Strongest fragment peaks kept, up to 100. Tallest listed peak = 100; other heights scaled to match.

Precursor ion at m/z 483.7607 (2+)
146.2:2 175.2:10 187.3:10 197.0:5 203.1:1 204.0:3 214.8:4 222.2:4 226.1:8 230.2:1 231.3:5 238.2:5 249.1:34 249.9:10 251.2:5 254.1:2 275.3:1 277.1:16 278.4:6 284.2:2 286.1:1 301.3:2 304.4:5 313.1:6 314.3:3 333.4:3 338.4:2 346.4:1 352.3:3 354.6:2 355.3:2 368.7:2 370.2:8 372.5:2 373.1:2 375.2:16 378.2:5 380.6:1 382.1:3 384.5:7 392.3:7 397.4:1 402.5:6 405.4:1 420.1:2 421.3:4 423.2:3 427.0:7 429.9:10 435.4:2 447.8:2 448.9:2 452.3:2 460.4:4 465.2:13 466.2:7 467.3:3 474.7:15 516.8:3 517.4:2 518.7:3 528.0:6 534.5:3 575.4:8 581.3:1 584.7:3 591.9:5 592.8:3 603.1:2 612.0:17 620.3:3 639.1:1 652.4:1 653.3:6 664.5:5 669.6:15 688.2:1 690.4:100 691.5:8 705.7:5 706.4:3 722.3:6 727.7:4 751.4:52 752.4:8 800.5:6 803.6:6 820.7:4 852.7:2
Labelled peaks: 375.2 -> y3 +LDK, 575.4 -> y5 +SI, 690.4 -> y6 +D, 277.1 -> b2 +YI, 392.3 -> b3 +D, 249.1 -> a2, 474.7 -> precursor-H2O++, 691.5 -> y6 13C
Top hit: YIDSILDK, 0.98
PTMs: none; Elemental formula: C44H71N9O15; Precursor error: -0.1 ppm; Explained intensity: 34%; Backbone bonds with an ion: 3 of 7; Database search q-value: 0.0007; Protein: V-type sodium ATPase subunit C (ntpC, A0A136WD11); Order not fixed by the main ion series: Y1-I2, S4-I5, L6-K8

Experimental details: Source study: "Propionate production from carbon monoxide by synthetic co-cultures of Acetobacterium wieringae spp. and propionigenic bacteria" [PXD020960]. The study's record names Acetobacterium wieringae and Anaerotignum neopropionicum DSM 3847. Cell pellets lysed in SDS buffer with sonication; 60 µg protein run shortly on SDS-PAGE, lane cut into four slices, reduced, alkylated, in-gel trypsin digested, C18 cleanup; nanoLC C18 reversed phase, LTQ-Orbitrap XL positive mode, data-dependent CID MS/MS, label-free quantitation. Sample details: strain: Acetobacterium wieringae strain JM + Anaerotignum neopropionicum DSM 3847; material: cell pellet; treatment: carbon monoxide with 20 mM acetate; medium: basal medium with 1 mM formate, 0.1 g/L yeast extract, 20 mM acetate, CO/N2/CO2 (50:30:20) headspace; time: day 15; extract: SDS lysate, in-gel trypsin digest; fraction: gel slice 2. Digest: trypsin. The method of fragmentation was CID. Fragment tolerance: 0.5 m/z.